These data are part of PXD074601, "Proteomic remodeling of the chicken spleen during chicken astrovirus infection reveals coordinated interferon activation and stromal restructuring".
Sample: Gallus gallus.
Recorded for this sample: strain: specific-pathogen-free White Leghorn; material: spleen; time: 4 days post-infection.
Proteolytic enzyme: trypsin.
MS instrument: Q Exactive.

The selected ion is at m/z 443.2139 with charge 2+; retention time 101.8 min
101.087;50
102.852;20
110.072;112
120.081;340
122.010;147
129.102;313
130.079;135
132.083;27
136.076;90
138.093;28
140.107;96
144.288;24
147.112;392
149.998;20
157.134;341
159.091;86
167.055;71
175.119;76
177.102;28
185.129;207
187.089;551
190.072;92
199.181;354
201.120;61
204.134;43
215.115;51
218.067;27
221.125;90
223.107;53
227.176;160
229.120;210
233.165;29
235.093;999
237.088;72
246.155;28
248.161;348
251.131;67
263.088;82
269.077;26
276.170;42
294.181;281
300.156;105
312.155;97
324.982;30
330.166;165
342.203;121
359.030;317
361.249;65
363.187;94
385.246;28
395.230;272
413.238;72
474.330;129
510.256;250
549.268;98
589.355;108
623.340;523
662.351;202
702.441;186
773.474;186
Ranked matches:
* C(+45.99)LLDTFK	95%
Modifications: methylthio (MMTS) blocking on C1
Elemental formula: C39H64N8O11S2
Calculated monoisotopic mass: 884.4136 Da
Mass error: -0.4 ppm
From protein: Integrin-linked kinase-associated serine/threonine phosphatase 2C (ILKAP, E1BYA9)
Protein positions: 187-193
Taxon: Gallus gallus
Observed mass: 884.413 Da
Order not fixed by the main ion series: C1-L2
Identified fragments: 120.081 is imm(F), 122.010 is a1, 129.102 is y1-18, 147.112 is y1, 235.093 is a2, 263.088 is b2, 276.170 is y2-18, 294.181 is y2, 312.155 is int(LDT-18), 330.166 is int(LDT), 342.203 is int(LLD), 395.230 is y3, 510.256 is y4, 623.340 is y5